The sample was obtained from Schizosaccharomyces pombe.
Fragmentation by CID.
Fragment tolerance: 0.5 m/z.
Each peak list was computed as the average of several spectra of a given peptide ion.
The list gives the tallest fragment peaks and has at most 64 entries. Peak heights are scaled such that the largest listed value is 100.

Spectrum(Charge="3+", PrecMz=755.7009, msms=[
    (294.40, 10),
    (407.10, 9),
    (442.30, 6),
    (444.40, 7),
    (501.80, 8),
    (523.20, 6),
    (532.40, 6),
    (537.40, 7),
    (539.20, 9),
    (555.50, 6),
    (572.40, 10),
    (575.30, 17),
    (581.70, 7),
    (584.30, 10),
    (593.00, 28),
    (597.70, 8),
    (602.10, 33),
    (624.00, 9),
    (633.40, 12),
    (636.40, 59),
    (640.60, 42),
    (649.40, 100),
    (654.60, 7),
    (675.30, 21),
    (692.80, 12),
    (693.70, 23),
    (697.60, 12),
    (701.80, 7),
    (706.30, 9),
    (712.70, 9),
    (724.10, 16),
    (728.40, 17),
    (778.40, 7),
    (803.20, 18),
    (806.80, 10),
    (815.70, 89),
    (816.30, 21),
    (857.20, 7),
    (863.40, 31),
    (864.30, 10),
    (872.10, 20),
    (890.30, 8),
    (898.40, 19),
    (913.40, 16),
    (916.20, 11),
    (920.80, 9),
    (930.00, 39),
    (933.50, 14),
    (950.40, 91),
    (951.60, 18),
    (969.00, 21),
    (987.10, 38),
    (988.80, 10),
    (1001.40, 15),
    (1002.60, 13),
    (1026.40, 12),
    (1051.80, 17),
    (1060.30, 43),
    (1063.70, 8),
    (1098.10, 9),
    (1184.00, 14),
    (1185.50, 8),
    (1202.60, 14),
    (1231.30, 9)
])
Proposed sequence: TPSSDSPSLENSLSNLNDLFK
Reliability: 90%
Next best: none in contention
Formula: C96H153N25O38
Calculated mass: 2264.0808 Da
Taxon: Schizosaccharomyces pombe
Fragment matches:
mz,ion
407.10,y3
532.40,y9++
575.30,b6
593.00,b12-H2O++
602.10,b12++
636.40,y5
649.40,b13-H2O++
692.80,b14-H2O++
697.60,y12++
701.80,b14++
815.70,b16++
863.40,y7
864.30,y7 M+1
930.00,b18++
933.50,y8-NH3
950.40,y8
951.60,y8 M+1
1001.40,b10
1060.30,b20++
1063.70,y9
1185.50,b12-NH3
1202.60,b12